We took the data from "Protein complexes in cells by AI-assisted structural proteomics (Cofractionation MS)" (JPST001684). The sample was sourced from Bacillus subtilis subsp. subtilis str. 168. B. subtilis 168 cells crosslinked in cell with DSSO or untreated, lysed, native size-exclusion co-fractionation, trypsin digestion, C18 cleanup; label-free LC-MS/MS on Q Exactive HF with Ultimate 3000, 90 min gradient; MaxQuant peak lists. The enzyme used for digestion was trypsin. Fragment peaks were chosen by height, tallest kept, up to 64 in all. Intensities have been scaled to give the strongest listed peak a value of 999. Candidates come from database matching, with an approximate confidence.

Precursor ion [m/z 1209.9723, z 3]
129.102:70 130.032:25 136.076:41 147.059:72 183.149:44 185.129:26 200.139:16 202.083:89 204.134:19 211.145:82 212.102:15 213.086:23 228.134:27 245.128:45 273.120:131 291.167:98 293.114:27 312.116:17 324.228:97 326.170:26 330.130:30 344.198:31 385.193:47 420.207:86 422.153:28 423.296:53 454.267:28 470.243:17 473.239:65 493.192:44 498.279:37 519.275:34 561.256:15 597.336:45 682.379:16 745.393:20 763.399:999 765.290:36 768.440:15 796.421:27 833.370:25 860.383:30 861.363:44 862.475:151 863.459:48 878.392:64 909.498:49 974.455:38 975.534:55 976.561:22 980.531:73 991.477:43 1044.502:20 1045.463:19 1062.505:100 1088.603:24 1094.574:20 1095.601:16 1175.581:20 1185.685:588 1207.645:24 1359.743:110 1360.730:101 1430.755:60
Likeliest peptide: SNAYEEALLALNPDLKVENLAC[+71.0371]PLLVPFVESGK [0.90]
From protein: Glutamate racemase 1 (racE, P94556) | Protein positions: 124-156 | Precursor neutral mass: 3626.895 Da
Assigned peaks:
129.102 → y1-18
136.076 → immonium Y
183.149 → int PL-28
185.129 → int AL
200.139 → int LN-28
202.083 → b2
204.134 → y2
211.145 → int PL
212.102 → int NP
213.086 → int PD
228.134 → int LN
245.128 → a3
273.120 → b3
291.167 → y3
293.114 → int YE
324.228 → int PLL
326.170 → int PDL
330.130 → int EEA
344.198 → int VPF
385.193 → int C[+71.0371]PL
420.207 → y4
422.153 → int YEE
423.296 → int PLLV
454.267 → int PDLK
473.239 → int PFVE
493.192 → int AYEE
519.275 → y5
682.379 → int PDLKVE
745.393 → y7-18
763.399 → y7
765.290 → b7
860.383 → b8-18
861.363 → b8-17
862.475 → y8
878.392 → b8
974.455 → b9-17
975.534 → y9
991.477 → b9
1044.502 → b10-18
1062.505 → b10
1175.581 → b11
1185.685 → y11
1359.743 → y12
1430.755 → y13